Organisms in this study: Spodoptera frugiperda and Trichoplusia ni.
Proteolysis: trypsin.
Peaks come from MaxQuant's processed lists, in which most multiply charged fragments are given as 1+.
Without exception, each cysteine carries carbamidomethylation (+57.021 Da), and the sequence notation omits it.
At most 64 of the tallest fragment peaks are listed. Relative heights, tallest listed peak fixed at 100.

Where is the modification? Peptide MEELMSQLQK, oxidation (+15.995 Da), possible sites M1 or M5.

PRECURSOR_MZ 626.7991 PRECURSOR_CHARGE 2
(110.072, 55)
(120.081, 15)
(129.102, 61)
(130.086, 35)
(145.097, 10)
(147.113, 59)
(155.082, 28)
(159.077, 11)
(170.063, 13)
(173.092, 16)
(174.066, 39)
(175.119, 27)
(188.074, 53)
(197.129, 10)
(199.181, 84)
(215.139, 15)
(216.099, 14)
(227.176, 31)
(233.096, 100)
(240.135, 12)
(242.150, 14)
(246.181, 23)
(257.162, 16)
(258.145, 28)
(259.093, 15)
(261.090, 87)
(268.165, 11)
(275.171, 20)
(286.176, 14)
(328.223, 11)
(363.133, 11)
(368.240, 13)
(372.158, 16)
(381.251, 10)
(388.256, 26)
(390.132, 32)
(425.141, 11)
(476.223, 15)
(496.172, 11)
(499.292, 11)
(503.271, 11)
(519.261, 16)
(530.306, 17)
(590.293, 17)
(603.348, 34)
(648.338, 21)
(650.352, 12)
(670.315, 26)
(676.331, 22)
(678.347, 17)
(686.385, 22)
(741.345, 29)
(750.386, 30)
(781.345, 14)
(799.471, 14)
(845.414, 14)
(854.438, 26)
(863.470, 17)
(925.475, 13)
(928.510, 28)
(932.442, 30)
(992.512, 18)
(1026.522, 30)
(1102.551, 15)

The signal assigned to b2 at 261.090, b3 at 390.132 and y6 at 750.386 is compatible with M5 and not with M1. M5 bears the modification, and the peptide is MEELM[Oxidation]SQLQK.

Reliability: near certain, 99%
Interpreted peaks:
| m/z | ion |
|---|---|
| 129.102 | y1-H2O |
| 130.086 | y1-NH3 |
| 147.113 | y1 |
| 233.096 | a2 |
| 257.162 | y2-H2O |
| 258.145 | y2-NH3 |
| 261.090 | b2 |
| 275.171 | y2 |
| 363.133 | int(M[Oxidation]SQ) |
| 388.256 | y3 |
| 390.132 | b3 |
| 499.292 | y4-NH3 |
| 603.348 | y5 |
| 686.385 | y6-CH4SO |
| 750.386 | y6 |
| 799.471 | y7-CH4SO |
| 863.470 | y7 |
| 928.510 | y8-CH4SO |
| 992.512 | y8 |